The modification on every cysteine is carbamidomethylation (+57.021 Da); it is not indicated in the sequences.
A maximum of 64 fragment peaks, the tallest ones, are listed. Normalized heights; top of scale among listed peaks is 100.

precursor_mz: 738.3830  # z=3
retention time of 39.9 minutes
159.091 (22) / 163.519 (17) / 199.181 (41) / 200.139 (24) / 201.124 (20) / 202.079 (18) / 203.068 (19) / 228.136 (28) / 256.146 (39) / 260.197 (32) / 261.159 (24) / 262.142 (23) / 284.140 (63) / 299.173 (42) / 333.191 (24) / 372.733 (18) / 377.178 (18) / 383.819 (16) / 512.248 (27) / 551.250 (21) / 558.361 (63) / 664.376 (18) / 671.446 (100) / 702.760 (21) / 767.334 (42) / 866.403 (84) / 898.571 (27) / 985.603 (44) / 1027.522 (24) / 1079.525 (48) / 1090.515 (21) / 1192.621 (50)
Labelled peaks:
260.197  y2 +LK
558.361  y5 +ANL
671.446  y6 +L
898.571  y8 +NL
985.603  y9 +S
203.068  b2 +DS
767.334  b7
866.403  b8 +V
299.173  int(LAN)
ID: DSLENHAVTTCSNLLANLLK
Reliability: 90%
Molecular formula: C93H157N27O33S | Precursor mass error: +5.1 ppm | Cleavages seen: 8 of 19 | Residues whose order the peaks leave open: D1-S2, L3-A7, T9-C11, N13-L14, A16-L18, L19-K20

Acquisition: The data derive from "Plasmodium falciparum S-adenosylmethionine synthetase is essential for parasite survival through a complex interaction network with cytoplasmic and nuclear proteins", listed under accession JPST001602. Conditions of this sample: organism: Plasmodium falciparum; strain: NF54; extract: streptavidin pull-down of biotinylated proteins; method: nanoLC-MS/MS Orbitrap Exploris 480 DDA positive mode. The protein sample was treated with trypsin for digestion. The experiment used HCD for fragmentation.